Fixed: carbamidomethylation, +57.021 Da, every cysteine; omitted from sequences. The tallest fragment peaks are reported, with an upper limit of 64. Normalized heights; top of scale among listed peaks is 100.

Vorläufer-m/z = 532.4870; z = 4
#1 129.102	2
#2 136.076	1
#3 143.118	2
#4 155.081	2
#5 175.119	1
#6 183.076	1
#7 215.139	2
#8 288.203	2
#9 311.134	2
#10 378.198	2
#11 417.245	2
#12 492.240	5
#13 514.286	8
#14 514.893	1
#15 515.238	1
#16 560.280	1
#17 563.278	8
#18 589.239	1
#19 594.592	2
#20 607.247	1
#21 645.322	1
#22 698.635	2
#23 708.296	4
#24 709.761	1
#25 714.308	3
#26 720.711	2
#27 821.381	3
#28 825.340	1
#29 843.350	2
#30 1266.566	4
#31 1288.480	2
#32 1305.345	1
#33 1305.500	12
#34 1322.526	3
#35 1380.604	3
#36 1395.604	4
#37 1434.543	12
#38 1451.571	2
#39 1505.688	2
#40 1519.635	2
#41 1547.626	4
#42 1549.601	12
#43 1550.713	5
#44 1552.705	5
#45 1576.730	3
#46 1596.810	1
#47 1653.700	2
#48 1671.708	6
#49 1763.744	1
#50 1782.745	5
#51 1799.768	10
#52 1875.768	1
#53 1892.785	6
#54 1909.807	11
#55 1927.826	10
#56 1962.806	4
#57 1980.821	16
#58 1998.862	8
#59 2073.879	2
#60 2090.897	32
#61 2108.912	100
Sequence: QAQQERDELADEIANSSGK plus a calcium ion in place of two protons (+37.947 Da), site not determined 90%
Protein: Myosin-9 (MYH9, P35579)
Position in protein: 1698-1716
Protein's organism: Homo sapiens
Labelled peaks: y1-H2O = 129.10, b2-NH3 = 183.08, b3-NH3 = 311.13, y4 = 378.20, y5 = 492.24, y14+++ = 514.89, y6 = 563.28, b11-NH3 = 1305.50, b11 = 1322.53, b12-NH3 = 1434.54, b12 = 1451.57, b13-NH3 = 1547.63, y15-H2O = 1653.70, y15 = 1671.71, y16-NH3 = 1782.75, y16 = 1799.77, y17-H2O = 1909.81, y17 = 1927.83, b18-H2O = 1962.81, b18 = 1980.82, y18 = 1998.86

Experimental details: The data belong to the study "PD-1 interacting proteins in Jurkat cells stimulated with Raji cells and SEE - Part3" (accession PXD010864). Species sampled: Homo sapiens. Cleaved with trypsin. Acquired on Orbitrap Fusion Lumos. Charge deconvolution was applied to those fragments whose charge was readable.